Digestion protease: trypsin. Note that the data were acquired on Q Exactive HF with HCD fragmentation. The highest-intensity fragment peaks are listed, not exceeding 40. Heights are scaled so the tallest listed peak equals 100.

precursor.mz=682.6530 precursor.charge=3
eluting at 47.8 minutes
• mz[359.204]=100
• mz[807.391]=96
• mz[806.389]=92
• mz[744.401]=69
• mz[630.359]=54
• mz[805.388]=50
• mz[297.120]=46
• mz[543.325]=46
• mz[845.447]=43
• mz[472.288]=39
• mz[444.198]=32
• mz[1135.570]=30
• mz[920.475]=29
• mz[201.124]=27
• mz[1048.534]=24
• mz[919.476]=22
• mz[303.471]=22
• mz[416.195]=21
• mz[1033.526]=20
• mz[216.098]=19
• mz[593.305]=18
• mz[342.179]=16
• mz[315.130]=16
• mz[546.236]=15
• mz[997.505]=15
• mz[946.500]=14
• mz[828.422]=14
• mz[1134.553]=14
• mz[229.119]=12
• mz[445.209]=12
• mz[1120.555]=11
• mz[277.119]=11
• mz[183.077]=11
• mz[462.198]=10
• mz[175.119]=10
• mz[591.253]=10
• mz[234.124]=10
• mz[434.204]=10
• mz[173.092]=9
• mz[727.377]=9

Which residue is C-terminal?
It is arginine (R).

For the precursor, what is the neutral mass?
2044.937 Da, from (m/z − 1.00728) × 3.

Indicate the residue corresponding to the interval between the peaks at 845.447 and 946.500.
Observed difference: 101.053. Matching residue: threonine (T). Residue mass: 101.048.

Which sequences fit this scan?
EANFFESTSSTTNSALPSR (prob. 0.99)

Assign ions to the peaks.
359.204 is y3 | 744.401 is y7 | 630.359 is y6 | 297.120 is b3-H2O | 543.325 is y5 | 845.447 is y8 | 472.288 is y4 | 1033.526 is y10 | 216.098 is internal-TN | 342.179 is y3-NH3 | 315.130 is b3 | 946.500 is y9 | 828.422 is y8-NH3 | 1120.555 is y11 | 277.119 is internal-FE | 183.077 is b2-H2O | 462.198 is b4 | 175.119 is y1 | 591.253 is b5-H2O | 434.204 is a4 | 173.092 is a2 | 727.377 is y7-NH3

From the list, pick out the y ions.
y1, y3, y4, y5, y6, y7, y8, y9, y10 and y11.

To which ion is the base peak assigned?
m/z 359.204 represents y3, namely the last 3 residues (PSR), charge 1+.

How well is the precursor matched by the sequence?
Calculation gives m/z 682.6519, hence an error of +1.7 ppm.

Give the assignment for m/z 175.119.
At m/z 175.119: y1, corresponding to the last residue (R), charge 1+.